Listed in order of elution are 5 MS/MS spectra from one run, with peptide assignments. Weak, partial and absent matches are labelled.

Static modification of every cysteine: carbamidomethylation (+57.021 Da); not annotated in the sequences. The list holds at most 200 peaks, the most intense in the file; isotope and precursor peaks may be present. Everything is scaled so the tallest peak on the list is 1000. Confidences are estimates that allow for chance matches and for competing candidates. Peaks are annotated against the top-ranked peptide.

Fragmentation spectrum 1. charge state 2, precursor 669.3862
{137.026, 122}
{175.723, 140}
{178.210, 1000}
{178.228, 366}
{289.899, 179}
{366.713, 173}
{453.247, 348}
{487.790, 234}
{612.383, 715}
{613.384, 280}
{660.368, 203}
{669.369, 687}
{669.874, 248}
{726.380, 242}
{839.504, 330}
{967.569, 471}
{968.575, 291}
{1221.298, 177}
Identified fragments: y_6 (612.383); y_8 +QV (839.504); y_9 +Q (967.569); b_5 (726.380); b_7-17^2+ (453.247); parent-18^2+ (660.368); y_6 isotope (613.384); y_9 isotope (968.575)
Peptide candidates:
* K(+114.04)QQQVPVAGIR [90%]
Bond coverage: 3 of 10; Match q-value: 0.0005

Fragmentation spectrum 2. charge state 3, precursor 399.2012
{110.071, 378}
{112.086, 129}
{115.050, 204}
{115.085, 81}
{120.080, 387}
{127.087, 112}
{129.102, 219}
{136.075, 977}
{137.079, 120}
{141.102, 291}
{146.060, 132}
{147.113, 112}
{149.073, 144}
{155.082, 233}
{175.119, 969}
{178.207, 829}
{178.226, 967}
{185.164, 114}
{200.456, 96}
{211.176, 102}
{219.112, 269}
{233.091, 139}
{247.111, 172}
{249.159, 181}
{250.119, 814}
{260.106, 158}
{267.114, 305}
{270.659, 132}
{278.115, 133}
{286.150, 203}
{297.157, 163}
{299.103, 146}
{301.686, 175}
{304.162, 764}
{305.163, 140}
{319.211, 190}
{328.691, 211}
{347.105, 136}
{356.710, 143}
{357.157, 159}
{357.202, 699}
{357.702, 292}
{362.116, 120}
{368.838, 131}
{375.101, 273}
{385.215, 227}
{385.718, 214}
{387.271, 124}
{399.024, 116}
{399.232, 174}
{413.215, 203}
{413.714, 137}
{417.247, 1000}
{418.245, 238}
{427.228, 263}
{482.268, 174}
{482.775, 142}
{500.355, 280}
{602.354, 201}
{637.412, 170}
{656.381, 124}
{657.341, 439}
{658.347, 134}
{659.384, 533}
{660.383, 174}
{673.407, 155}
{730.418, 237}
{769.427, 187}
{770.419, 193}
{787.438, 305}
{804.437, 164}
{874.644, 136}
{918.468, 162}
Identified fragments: y_1 +R (175.119); y_2 +E (304.162); y_3 +L (417.247); y_4 +K(+114.04) (659.384); y_5 +Q (787.438); y_6 +M (918.468); b_2 +NY (278.115); y_2-18 (286.150); y_3-18 (399.232); y_5-18 (769.427); y_5-17 (770.419); y_5-18^2+ (385.215); b_2-18 (260.106); a_2 (250.119); Imm-R-17 (112.086); Imm-Y (136.075); Imm-Y isotope (137.079); y_2 isotope (305.163); y_5-18^2+ isotope (385.718); y_4 isotope (660.383)
Peptide candidates:
* NYMQK(+114.04)LER [99%]
Bond coverage: 6 of 7; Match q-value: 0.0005

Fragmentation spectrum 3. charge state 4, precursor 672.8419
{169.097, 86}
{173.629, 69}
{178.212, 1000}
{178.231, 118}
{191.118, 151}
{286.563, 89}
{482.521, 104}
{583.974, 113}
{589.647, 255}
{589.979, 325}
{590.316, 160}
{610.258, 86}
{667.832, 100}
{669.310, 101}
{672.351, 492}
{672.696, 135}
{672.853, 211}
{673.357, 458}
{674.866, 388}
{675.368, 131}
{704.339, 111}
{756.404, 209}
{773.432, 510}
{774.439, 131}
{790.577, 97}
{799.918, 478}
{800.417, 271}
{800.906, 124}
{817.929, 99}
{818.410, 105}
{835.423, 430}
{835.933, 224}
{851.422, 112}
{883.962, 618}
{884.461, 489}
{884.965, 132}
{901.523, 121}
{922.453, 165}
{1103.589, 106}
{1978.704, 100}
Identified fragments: y_7 (773.432); y_8 +K (901.523); y_13^2+ (674.866); y_14^2+ +Y (756.404); y_15^2+ +S (799.918); y_16^2+ +A (835.423); y_17^2+ +P (883.962); y_17^3+ (589.647); b_7 (851.422); b_8 +A (922.453); a_2 (191.118); int(AP) (169.097); y_17^3+ isotope (589.979); y_17^3+ 2nd isotope (590.316); y_13^2+ isotope (675.368); y_7 isotope (774.439); y_15^2+ isotope (800.417); y_17^2+ isotope (884.461); y_17^2+ 2nd isotope (884.965)
Peptide candidates:
* AFTK(+114.04)MASAPASYGSTTTKPMGLLSR [90%]
Bond coverage: 8 of 24; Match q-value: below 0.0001

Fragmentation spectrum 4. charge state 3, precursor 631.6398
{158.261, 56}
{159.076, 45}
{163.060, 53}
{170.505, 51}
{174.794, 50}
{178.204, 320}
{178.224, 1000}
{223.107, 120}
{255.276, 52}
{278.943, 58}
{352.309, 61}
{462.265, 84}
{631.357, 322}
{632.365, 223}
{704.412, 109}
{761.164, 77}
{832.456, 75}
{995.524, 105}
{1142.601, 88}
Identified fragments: y_4 (462.265); y_5 +K(+114.04) (704.412); y_6 +Q (832.456); y_7 +Y (995.524); y_8 +F (1142.601); a_2 (223.107)
Peptide candidates:
* YSEIEEFYQK(+114.04)LSSR [90%]
Bond coverage: 5 of 13; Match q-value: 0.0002

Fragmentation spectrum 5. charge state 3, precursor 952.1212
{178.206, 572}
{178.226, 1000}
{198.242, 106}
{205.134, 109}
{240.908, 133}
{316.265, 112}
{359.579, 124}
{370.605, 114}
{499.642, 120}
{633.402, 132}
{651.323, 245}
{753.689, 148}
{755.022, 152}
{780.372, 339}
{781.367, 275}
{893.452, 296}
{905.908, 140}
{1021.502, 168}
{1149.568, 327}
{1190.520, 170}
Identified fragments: y_5 (651.323); y_6 +E (780.372); y_7 +I (893.452); y_8 +Q (1021.502); y_9 +Q (1149.568)
Peptide candidates:
* APQTFK(+114.04)MDDLLAEMQQIEQSNFR [60%]

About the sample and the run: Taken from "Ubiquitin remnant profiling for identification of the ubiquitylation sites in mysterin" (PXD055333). The sample material stems from Homo sapiens. Experimental condition: strain: HEK293T; material: cells; genotype: mysterin wild type overexpression; extract: K-ε-GG ubiquitin remnant peptide enrichment. enzyme=trypsin. Fragmentation was carried out by HCD, with Orbitrap Fusion Lumos as the instrument.